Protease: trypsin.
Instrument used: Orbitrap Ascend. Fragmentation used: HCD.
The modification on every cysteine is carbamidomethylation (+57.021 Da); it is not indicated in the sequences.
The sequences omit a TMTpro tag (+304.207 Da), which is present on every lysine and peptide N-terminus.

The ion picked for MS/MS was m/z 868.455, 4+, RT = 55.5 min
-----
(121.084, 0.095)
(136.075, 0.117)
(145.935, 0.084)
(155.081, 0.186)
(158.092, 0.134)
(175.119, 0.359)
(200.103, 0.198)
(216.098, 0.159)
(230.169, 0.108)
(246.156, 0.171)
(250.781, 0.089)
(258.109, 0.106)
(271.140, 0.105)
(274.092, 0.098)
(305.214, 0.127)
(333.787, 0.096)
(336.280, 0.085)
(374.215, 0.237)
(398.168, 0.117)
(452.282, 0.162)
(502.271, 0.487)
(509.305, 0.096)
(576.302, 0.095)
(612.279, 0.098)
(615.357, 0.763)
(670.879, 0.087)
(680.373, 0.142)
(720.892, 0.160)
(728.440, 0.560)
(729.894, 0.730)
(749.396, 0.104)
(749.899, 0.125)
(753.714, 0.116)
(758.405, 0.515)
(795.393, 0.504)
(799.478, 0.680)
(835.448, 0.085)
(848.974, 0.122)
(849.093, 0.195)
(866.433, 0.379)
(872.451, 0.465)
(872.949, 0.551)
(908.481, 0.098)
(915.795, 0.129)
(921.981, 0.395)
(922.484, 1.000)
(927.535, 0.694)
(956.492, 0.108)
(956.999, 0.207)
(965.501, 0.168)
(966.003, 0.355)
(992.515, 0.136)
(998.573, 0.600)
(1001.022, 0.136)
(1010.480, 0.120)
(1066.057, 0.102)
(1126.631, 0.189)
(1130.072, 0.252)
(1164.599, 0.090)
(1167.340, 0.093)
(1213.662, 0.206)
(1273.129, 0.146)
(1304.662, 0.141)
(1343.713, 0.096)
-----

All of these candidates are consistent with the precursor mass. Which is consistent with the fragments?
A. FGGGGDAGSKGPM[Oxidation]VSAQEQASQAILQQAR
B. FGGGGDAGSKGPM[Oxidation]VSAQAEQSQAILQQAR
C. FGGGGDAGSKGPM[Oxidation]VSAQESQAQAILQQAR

C = FGGGGDAGSKGPM[Oxidation]VSAQESQAQAILQQAR. Series b and y, matched ions: 19 for A, 18 for B and 21 for C.

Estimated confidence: near certain, 99%
Identified fragments: 175.119 = y1; 246.156 = y2; 374.215 = y3; 502.271 = y4; 615.357 = y5; 728.440 = y6; 799.478 = y7; 927.535 = y8; 998.573 = y9; 1126.631 = y10; 1213.662 = y11; 452.282 = b1; 509.305 = b2; 680.373 = b5; 795.393 = b6; 866.433 = b7; 1010.480 = b9; 872.451 = b13++; 921.981 = b14++; 965.501 = b15++; 1001.022 = b16++; 158.092 = y1-NH3; 956.492 = b15-H2O++; 992.515 = b16-NH3++; 155.081 = internal-GP; 200.103 = internal-AQ; 216.098 = internal-SQ; 258.109 = internal-QE; 271.140 = internal-AQA; 305.214 = intact tag; 872.949 = b13++ iso1; 956.999 = b15-H2O++ iso1; 966.003 = b15++ iso1